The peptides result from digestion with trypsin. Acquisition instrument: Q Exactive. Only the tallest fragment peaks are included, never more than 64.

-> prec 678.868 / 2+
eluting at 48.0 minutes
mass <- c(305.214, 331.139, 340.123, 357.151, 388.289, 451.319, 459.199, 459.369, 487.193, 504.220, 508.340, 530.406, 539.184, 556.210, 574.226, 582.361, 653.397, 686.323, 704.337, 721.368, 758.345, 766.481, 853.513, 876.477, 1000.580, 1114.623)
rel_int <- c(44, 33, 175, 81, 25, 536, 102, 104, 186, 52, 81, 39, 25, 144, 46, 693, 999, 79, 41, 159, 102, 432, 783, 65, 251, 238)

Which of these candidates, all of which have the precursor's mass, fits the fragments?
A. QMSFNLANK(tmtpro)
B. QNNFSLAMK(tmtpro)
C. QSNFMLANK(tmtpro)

B fits best. Matches (b and y ions) = 1 for A, 10 for B and 1 for C.

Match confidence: 0.99
Fragment annotation: 305.21 cleaved tag, 340.12 b3-NH3, 357.15 b3, 451.32 y1, 487.19 b4-NH3, 504.22 b4, 574.23 b5-NH3, 582.36 y2, 653.40 y3, 686.32 b6-H2O, 704.34 b6, 758.35 b7-NH3, 766.48 y4, 853.51 y5, 1000.58 y6, 1114.62 y7